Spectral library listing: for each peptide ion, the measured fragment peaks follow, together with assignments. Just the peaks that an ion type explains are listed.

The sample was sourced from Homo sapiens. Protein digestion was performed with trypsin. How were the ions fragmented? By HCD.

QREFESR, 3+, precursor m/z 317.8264
84.05 71 immonium E-H2O
102.06 42 immonium E
112.09 20 immonium R-NH3
120.08 100 immonium F
158.09 23 y(1)-NH3+
175.12 86 y(1)+
245.12 9 y(2)-NH3+
262.15 76 y(2)+
268.14 35 b(2)-NH3+
311.82 11 p-H2O+++
373.18 35 y(3)-H2O+
391.19 23 y(3)+
397.18 30 b(3)-NH3+
412.21 8 y(6)++
544.25 12 b(4)-NH3+
Posterior probability: 99%

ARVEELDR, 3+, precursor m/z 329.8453
72.08 40 immonium V
84.05 29 immonium E-H2O
86.10 100 immonium L/I
102.06 32 immonium E
112.09 8 immonium R-NH3
175.12 47 y(1)+
211.12 30 b(2)-NH3+
228.15 31 b(2)+
273.12 6 y(2)-NH3+
290.15 32 y(2)+
299.22 7 a(3)+
327.21 11 b(3)+
403.23 25 y(3)+
428.26 7 a(4)+
456.26 17 b(4)+
514.26 9 y(4)-H2O+
532.27 7 y(4)+
557.30 6 a(5)+
585.30 11 b(5)+
Posterior probability: 99%